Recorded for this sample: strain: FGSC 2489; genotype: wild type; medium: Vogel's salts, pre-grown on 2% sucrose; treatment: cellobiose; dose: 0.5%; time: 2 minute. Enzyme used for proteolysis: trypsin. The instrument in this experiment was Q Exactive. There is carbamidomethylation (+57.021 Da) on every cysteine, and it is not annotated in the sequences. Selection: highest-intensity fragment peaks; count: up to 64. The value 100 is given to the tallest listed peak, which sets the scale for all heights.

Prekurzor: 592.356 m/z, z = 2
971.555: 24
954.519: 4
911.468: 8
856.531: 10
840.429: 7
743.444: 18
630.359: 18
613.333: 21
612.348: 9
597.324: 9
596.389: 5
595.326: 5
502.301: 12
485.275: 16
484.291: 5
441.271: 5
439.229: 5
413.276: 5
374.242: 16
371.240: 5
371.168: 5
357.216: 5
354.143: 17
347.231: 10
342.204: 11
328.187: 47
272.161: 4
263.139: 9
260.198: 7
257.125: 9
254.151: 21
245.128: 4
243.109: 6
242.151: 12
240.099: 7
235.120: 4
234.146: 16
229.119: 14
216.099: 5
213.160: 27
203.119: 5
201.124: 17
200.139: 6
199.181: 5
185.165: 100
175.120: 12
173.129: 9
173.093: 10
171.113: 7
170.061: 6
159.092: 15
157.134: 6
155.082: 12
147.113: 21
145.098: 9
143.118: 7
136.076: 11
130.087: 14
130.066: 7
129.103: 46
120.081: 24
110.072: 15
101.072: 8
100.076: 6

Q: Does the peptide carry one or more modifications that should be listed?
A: Negative.

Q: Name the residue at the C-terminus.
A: It is lysine (K).

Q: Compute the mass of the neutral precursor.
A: Multiplying (m/z − 1.00728) by 2 gives a neutral mass of 1182.697 Da.

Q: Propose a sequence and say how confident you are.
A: IVDLIQQNLK (prob. 0.99)

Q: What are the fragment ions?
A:
* 185.165 = a2
* 328.187 = b3
* 129.103 = y1-18
* 213.160 = b2
* 971.555 = y8
* 613.333 = y5-17
* 147.113 = y1
* 743.444 = y6
* 630.359 = y5
* 201.124 = int DL-28
* 374.242 = y3
* 485.275 = y4-17
* 229.119 = int DL
* 130.087 = y1-17
* 502.301 = y4
* 242.151 = int IQ
* 342.204 = int DLI
* 856.531 = y7
* 257.125 = int QQ
* 101.072 = immonium Q
* 260.198 = y2
* 243.109 = int QN
* 357.216 = y3-17
* 371.168 = int QQN
* 441.271 = b4
* 413.276 = a4
* 484.291 = y4-18
* 954.519 = y8-17

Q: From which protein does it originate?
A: eIF-2-alpha kinase activator GCN1 (NCU05803, Q7S5P0), residues 782 to 791.

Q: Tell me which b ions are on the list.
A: b2, b3 and b4.

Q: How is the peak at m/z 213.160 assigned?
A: mz=213.160; ion=b2; description=the first 2 residues (IV), charge 1+